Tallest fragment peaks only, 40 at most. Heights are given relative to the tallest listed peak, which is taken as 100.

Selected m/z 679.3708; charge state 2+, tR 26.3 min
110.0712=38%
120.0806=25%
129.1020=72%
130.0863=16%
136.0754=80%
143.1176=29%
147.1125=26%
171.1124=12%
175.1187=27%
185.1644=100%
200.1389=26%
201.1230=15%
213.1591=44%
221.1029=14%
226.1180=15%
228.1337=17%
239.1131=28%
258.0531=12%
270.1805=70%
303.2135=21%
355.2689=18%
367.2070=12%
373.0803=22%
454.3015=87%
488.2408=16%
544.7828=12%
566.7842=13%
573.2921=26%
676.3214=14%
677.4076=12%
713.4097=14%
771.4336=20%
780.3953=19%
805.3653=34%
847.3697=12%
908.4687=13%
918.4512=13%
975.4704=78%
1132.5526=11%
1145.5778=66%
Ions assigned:
a_2 185.1644
y_8 975.4704
y_1-H2O 129.1020
b_3 270.1805
y_10 1145.5778
b_2 213.1591
y_6 805.3653
IG-CO internal 143.1176
y_1 147.1125
y_10(2+) 573.2921
y_2 303.2135
GIG internal 228.1337
y_8(2+) 488.2408
y_1-NH3 130.0863
y_5 676.3214
y_7 918.4512
IG internal 171.1124
y_9(2+) 544.7828
Peptide: VIGIGIEEEDRK
Certainty: 99%
Formula: C58H100N16O21
Cleavages seen: 8 of 11
Protein match: Pre-mRNA-processing factor 6 (PRPF6, O94906)
Species: Homo sapiens
Observed mass: 1356.727 Da
Residues the ladder does not order: V1-I2, E8-D10

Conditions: The sample was prepared from Homo sapiens. The sample: run type: fraction series; strain: MHCC97H; material: cells; health: hepatocellular carcinoma; method: Q Exactive, data-dependent LC-MS/MS. Peptide fragmentation: HCD.